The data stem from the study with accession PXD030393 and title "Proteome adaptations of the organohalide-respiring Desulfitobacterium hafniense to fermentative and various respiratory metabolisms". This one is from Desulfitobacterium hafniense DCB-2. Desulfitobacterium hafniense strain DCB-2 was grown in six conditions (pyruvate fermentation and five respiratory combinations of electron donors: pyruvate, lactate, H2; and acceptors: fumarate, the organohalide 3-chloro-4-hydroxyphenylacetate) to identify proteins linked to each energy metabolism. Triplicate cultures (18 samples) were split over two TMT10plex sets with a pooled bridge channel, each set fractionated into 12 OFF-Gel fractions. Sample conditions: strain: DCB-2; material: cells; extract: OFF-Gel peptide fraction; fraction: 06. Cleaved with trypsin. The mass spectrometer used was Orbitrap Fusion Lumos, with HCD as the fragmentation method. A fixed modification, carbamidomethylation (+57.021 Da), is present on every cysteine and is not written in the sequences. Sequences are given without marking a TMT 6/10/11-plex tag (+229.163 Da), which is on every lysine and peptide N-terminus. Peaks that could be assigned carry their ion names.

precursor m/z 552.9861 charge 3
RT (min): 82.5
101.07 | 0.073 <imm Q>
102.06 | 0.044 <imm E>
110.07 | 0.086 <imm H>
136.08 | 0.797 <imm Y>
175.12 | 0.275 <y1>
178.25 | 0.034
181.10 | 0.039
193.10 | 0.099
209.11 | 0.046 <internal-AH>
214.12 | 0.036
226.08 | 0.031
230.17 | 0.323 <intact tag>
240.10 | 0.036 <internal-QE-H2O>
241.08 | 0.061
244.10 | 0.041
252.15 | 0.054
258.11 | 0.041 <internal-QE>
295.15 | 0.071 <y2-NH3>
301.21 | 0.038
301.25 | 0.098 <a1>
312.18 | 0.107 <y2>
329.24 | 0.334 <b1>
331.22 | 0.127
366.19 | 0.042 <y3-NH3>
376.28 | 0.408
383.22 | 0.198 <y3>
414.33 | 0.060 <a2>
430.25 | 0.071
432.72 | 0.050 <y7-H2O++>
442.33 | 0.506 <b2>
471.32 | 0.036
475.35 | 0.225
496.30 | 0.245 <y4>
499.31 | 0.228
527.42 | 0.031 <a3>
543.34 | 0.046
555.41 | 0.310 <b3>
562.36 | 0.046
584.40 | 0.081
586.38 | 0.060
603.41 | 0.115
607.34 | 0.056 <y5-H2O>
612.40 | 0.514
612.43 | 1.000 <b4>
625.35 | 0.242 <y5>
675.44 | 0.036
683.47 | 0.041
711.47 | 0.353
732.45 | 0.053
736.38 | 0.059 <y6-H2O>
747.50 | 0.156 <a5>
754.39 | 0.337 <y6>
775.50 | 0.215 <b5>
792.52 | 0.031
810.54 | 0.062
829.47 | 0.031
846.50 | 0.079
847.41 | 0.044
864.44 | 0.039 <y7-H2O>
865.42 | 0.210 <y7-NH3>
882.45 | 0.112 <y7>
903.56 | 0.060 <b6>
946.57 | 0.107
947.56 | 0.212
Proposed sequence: VILGYQEELAHR
Match probability: 99%
PTMs: only the fixed ones; Elemental formula: C72[13C]4H122N19[15N]O21; Calculated monoisotopic mass: 1655.9198 Da; Precursor error: +10.1 ppm; Explained intensity: 65%; Bonds covered: 11 of 11; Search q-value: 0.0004; Neutral mass: 1655.936 Da